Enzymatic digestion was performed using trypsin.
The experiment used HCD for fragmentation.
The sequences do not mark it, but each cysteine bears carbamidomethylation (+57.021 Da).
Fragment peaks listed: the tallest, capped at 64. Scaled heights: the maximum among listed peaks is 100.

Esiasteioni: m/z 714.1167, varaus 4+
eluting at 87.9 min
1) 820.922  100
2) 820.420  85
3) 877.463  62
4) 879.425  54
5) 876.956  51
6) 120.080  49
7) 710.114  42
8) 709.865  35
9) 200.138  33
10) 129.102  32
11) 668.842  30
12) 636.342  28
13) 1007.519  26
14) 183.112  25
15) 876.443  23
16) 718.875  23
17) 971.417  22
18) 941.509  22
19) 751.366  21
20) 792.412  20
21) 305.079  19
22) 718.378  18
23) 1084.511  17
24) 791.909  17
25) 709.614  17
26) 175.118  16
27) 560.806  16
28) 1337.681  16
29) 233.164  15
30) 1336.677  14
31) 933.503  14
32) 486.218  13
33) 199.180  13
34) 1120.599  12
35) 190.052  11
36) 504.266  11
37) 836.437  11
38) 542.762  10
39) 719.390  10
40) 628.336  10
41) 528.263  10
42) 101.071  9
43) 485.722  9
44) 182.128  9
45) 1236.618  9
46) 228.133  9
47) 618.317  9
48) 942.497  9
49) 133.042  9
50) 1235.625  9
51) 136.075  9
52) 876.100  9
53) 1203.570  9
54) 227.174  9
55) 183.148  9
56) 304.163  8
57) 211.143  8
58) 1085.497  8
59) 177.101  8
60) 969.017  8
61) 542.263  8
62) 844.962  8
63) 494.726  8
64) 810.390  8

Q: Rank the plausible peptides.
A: QVGNKTECALLGFVTDLKQDYQAVR (0.99)

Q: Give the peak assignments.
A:
820.922,y14²⁺ iso1
820.420,y14²⁺
877.463,y15²⁺ iso1
879.425,y7
876.956,y15²⁺
120.080,Imm-F
710.114,prec-H2O⁴⁺ iso2
709.865,prec-H2O⁴⁺ iso1
200.138,a2
668.842,y11²⁺
636.342,y5
1007.519,y8
718.875,y12²⁺ iso1
971.417,b9-NH3
751.366,y6
792.412,y13²⁺ iso1
718.378,y12²⁺
1084.511,b10-NH3
791.909,y13²⁺
709.614,prec-H2O⁴⁺
175.118,y1
560.806,y9²⁺
1337.681,y11 iso1
1336.677,y11
933.503,y16²⁺
199.180,internal-LL-CO
1120.599,y9
504.266,y8²⁺
542.762,b10-H2O²⁺ iso1
628.336,b6
101.071,a1
485.722,b9-H2O²⁺
1236.618,y10 iso1
228.133,b2
618.317,y10²⁺
133.042,Imm-C(cam)
1235.625,y10
136.075,Imm-Y
876.100,y23³⁺
227.174,internal-LL
304.163,internal-GFV
969.017,y17²⁺
542.263,b10-H2O²⁺
494.726,b9²⁺